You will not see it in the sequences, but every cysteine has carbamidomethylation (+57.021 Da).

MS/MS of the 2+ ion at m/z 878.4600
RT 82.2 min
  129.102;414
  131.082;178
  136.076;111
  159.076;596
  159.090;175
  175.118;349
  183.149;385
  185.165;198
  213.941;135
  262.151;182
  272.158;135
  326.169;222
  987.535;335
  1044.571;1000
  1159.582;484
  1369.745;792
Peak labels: y1 +R 175.118; y2 +S 262.151; y9 987.535; y10 +G 1044.571; y11 +D 1159.582; y13 +PL 1369.745; b2 +SA 159.076; b3 +L 272.158; a2 131.082; int. LDP 326.169
Peptide call: SALDPLDGPSTVVLESR, probability 99%
Modified residues: none | Elemental formula: C75H126N20O28 | Calculated monoisotopic mass: 1754.9050 Da | Backbone bonds with an ion: 8 of 16 | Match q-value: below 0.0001 | Precursor neutral mass: 1754.905 Da

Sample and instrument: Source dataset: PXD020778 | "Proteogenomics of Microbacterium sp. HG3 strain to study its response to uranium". The sample material stems from Microbacterium sp. enzyme=trypsin. The mass spectrometer was Q Exactive HF.